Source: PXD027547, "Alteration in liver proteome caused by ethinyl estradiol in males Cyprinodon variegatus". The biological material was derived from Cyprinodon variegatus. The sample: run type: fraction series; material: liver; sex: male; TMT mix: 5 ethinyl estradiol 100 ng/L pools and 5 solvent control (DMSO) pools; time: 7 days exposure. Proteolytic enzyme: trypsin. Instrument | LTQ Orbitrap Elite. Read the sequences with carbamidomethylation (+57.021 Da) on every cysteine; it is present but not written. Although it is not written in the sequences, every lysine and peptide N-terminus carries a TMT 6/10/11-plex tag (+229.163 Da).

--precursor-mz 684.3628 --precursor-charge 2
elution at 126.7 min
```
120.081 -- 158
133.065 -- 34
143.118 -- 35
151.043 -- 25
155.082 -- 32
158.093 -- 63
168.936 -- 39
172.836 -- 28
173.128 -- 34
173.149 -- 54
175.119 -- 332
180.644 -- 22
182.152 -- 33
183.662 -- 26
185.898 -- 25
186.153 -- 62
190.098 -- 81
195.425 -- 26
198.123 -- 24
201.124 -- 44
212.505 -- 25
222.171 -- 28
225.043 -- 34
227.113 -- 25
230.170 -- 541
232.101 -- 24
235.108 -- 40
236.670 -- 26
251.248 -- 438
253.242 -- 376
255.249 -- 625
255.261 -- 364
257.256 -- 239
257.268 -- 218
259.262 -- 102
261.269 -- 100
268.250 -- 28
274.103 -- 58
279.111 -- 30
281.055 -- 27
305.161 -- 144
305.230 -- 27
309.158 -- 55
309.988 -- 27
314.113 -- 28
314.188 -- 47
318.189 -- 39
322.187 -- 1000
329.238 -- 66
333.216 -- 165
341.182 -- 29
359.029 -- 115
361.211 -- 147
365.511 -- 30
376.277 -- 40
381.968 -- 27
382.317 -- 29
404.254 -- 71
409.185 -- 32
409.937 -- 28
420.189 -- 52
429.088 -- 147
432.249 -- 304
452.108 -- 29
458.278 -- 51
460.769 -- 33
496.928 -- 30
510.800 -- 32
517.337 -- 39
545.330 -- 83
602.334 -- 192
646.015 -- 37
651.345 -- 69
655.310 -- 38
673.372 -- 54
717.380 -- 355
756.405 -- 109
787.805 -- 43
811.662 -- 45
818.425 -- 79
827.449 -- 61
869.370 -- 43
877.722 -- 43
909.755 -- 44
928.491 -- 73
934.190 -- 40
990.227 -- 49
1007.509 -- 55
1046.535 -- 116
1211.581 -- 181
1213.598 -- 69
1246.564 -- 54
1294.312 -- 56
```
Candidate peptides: {"MAIGDTIDFR": 0.99}
Formula: C57[13C]4H99N14[15N]O18S; Mass error: -0.5 ppm; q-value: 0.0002; Organism: Cyprinodon variegatus; Measured neutral mass: 1366.711 Da
Assigned peaks: immonium F = 120.081, y1-NH3 = 158.093, y1 = 175.119, whole tag = 230.170, int(GDT) = 274.103, y2-NH3 = 305.161, y2 = 322.187, a1 = 333.216, b1 = 361.211, a2 = 404.254, y3-NH3 = 420.189, b2 = 432.249, a3 = 517.337, b3 = 545.330, y5 = 651.345, b5 = 717.380, b6 = 818.425, y9 = 1007.509, b8 = 1046.535